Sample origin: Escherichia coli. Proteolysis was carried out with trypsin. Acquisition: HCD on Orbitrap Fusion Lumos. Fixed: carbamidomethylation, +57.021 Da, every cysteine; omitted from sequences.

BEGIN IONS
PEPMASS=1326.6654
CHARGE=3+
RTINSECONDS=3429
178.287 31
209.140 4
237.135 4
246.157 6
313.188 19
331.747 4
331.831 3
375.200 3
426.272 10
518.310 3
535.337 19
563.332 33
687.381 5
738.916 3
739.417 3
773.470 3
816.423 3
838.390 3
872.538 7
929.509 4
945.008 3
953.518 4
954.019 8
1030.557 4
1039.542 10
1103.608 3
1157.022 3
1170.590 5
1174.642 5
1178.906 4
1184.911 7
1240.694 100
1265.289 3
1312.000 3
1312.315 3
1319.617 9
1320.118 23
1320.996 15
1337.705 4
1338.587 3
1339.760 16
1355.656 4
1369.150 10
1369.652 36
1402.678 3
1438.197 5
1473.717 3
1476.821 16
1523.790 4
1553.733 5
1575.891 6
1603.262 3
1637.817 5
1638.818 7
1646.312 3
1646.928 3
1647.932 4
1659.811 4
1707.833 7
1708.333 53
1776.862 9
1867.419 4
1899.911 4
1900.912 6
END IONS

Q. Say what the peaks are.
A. y2 at 246.157 | y3 at 375.200 | y6 at 687.381 | y7 at 816.423 | y8 at 929.509 | y9 at 1030.557 | y11 at 1240.694 | y12 at 1339.760 | y13 at 1476.821 | y13(2+) at 738.916 | y14 at 1575.891 | y15 at 1646.928 | y17(2+) at 953.518 | y19(2+) at 1039.542 | y21(2+) at 1170.590 | y25(2+) at 1402.678 | y26(2+) at 1438.197 | y27(2+) at 1473.717 | y28(2+) at 1553.733 | y29(2+) at 1603.262 | y30(2+) at 1659.811 | y31(2+) at 1708.333 | y32(2+) at 1776.862 | y34(3+) at 1265.289 | b3 at 313.188 | b4 at 426.272 | b5 at 563.332 | b7 at 773.470 | b8 at 872.538 | b10 at 1103.608 | b11 at 1174.642 | b12 at 1337.705 | b17 at 1900.912 | b24(2+) at 1320.118 | b25(2+) at 1369.652 | b30(2+) at 1646.312 | y17-NH3(2+) at 945.008 | a5 at 535.337 | p-NH3(3+) at 1320.996 | int. VH-CO at 209.140 | int. VH at 237.135 | y13(2+) M+1 at 739.417 | y17(2+) M+1 at 954.019 | y15 M+1 at 1647.932

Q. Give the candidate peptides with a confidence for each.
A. AIQLHPLVCAAYN[+0.9840]ADFDGDQMAVHVPLTLEAQLEAR
Reliability: 0.95